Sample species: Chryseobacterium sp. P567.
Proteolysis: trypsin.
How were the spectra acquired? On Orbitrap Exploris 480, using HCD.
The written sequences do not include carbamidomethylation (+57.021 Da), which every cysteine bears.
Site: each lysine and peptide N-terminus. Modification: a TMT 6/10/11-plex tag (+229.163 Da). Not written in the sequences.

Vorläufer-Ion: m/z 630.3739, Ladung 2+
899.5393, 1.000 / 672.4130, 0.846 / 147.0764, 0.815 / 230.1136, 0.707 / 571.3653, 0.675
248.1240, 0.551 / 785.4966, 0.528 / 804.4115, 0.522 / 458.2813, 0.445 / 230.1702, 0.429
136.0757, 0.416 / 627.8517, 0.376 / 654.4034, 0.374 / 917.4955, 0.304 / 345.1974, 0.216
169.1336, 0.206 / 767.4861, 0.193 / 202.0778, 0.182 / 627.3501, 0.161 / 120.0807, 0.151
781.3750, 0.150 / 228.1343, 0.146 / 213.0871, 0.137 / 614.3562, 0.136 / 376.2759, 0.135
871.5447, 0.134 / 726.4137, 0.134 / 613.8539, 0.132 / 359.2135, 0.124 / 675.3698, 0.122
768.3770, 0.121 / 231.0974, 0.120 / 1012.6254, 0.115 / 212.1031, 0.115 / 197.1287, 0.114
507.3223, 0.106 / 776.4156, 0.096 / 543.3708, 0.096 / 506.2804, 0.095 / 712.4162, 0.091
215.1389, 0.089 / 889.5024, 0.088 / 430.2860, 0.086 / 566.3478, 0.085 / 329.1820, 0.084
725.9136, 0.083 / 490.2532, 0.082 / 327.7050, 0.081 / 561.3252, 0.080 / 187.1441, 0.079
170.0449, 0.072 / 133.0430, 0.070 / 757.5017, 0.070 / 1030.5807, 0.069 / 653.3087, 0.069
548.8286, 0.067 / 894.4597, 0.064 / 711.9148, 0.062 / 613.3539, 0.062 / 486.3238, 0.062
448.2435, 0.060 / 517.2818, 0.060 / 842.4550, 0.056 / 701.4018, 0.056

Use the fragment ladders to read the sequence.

Converting the precursor at m/z 630.3739 (2+) to neutral mass gives 1258.733 Da.

The b ions, taken from the N-terminus, build up from a proton (1.007):
b1 345.1974: +344.1901 = D with the terminal +229.16
b2 458.2813: +113.0839 = L/I
b3 571.3653: +113.0840 = L/I
b4 672.4130: +101.0477 = T
b5 785.4966: +113.0836 = L/I
b6 899.5393: +114.0427 = N
b7 1012.6254: +113.0861 = L/I
Taking water and the last b ion from MH+ leaves 229.10 = a gap (could be Q + T, in either order)

That gives DLLTLNL{229.10}; these steps do not settle the rest. L is written for L/I.

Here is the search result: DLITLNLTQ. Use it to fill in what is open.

229.10: TQ, 229.106 by calculation
Whole peptide: calculated 1258.734 Da, measured 1258.733.

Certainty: 99%
Interpreted peaks: y1 147.0764, internal IT-28 187.1441, internal IT-18 197.1287, internal IT 215.1389, internal LN 228.1343, y2-18 230.1136, tag ion 230.1702, y2-17 231.0974, y2 248.1240, internal TLN 329.1820, b1 345.1974, a2 430.2860, b2 458.2813, a3 543.3708, b3 571.3653, b4-18 654.4034, b4 672.4130, a5 757.5017, b5-18 767.4861, b5 785.4966, a6 871.5447, b6 899.5393, b7 1012.6254